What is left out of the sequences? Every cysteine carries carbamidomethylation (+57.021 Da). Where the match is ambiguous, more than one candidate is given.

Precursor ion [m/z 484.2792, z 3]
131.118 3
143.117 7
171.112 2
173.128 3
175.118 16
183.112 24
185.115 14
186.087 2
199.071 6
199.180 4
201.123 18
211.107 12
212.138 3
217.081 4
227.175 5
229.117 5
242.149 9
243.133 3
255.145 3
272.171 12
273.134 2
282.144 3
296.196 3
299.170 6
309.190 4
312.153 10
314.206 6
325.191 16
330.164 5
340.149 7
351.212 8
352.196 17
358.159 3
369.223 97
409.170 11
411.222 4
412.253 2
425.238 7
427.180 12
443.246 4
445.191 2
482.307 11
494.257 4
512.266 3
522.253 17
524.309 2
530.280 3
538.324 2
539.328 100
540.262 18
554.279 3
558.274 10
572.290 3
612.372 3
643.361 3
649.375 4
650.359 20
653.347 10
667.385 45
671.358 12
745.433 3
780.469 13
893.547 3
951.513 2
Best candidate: EVESLLLQGLPPR (near certain, 99%)
Modified residues: none; Chemical formula: C65H111N17O20; Theoretical neutral mass: 1449.8191 Da; Precursor error: -2.3 ppm; Share of listed intensity explained: 80%; Neutral mass: 1449.816 Da; Order not fixed by the main ion series: E1-V2
Annotated peaks:
143.117 → internal-GL-CO
171.112 → internal-GL
175.118 → y1
185.115 → y3++
186.087 → internal-QG
199.071 → internal-ES-H2O
199.180 → internal-LL-CO
201.123 → a2
211.107 → b2-H2O
217.081 → internal-ES
227.175 → internal-LL
229.117 → b2
242.149 → internal-LQ
255.145 → y2-NH3
272.171 → y2
296.196 → internal-SLL-H2O
299.170 → internal-LQG
314.206 → internal-SLL
330.164 → a3
340.149 → b3-H2O
351.212 → y3-H2O
352.196 → y3-NH3
358.159 → b3
369.223 → y3
412.253 → internal-LLQG
427.180 → b4-H2O
443.246 → internal-ESLL
445.191 → b4
482.307 → y4
530.280 → a5
539.328 → y5
540.262 → b5-H2O
558.274 → b5
643.361 → a6
650.359 → y6-NH3
653.347 → b6-H2O
667.385 → y6
671.358 → b6
780.469 → y7
893.547 → y8
951.513 → b9-H2O

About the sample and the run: Organism: Homo sapiens. The proteins were cleaved with trypsin. Precursors were fragmented using HCD.